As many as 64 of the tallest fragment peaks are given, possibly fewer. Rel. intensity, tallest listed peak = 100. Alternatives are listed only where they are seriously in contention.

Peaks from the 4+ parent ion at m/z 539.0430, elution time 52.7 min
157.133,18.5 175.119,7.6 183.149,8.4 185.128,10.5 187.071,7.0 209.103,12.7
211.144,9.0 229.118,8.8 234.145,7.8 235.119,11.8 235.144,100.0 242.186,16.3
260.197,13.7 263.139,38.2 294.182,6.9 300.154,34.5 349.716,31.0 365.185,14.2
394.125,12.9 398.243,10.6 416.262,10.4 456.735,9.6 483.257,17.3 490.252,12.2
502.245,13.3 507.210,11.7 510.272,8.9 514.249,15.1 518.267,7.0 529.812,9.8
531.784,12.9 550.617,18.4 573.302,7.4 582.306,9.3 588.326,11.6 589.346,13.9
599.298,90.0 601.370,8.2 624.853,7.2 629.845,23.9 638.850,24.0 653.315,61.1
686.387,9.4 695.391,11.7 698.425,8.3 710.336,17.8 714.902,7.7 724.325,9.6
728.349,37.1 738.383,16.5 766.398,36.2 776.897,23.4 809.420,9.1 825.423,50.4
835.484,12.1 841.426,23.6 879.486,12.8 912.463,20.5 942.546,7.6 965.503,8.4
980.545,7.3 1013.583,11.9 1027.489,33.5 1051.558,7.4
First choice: YVLKPPPFALDALEPHMSK
Assignment confidence: 99%
Other contenders: n/a
PTMs: none; Precursor mass error: +1.8 ppm; Bonds covered: 14 of 18; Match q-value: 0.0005; Order not shown by the fragments: Y1-V2, L3-K4, L13-E14, S18-K19
Peak labels:
235.144 → a2
599.298 → y5
825.423 → y15²⁺
263.139 → b2
300.154 → y5²⁺
1027.489 → y9
349.716 → b6²⁺
841.426 → y7
776.897 → y14²⁺
912.463 → y8
157.133 → internal AL-CO
550.617 → y15³⁺
710.336 → y6-H2O
242.186 → internal LK
514.249 → y9²⁺
365.185 → y3
502.245 → y4
1013.583 → b9
235.119 → internal PH
398.243 → b7²⁺
185.128 → internal AL
456.735 → y8²⁺
510.272 → internal PPPFA
229.118 → internal LD
698.425 → b6
601.370 → b5
234.145 → y2
942.546 → b8
187.071 → internal DA
518.267 → y14³⁺

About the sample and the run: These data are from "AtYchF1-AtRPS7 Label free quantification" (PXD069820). The sample was taken from Arabidopsis thaliana. Sample details: material: whole seedlings; time: 11 days old. Protease used: trypsin. Instrument: Orbitrap Fusion Lumos; fragmentation: HCD.